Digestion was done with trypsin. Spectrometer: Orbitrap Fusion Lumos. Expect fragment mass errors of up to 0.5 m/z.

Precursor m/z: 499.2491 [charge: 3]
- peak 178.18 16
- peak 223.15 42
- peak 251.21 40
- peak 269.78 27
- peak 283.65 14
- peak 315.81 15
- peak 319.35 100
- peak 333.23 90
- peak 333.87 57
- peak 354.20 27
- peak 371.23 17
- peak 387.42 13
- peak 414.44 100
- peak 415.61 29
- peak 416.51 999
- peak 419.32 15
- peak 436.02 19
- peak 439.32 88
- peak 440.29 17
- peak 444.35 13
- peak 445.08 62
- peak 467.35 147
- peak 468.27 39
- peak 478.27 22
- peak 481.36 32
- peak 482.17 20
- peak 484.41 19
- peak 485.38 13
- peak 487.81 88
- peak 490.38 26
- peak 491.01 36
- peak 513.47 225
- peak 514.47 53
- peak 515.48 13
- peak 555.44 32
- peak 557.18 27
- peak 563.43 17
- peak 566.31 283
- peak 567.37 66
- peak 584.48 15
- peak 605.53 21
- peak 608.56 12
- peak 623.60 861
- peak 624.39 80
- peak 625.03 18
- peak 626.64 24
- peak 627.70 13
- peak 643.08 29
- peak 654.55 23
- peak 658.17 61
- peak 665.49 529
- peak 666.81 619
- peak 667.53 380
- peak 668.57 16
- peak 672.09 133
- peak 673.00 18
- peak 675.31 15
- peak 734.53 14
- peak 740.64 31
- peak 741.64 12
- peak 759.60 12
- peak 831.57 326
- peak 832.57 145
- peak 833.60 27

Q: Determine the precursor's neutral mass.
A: The expression (m/z − 1.00728) × 3 evaluates to 1494.725 Da.

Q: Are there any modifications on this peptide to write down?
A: No.

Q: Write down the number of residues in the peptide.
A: Length: 12 residues.

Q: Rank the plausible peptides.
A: YSDEIEEDKVLR (confidence 99%)

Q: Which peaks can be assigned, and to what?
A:
623.60	y10^2
666.81	y11^2
251.21	b2
555.44	b9^2
223.15	a2

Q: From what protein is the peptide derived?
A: Gamma carbonic anhydrase (SELMODRAFT_145865, D8RCC3), residues 219 to 230.

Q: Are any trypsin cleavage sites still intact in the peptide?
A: The number of missed sites is 1: after K9.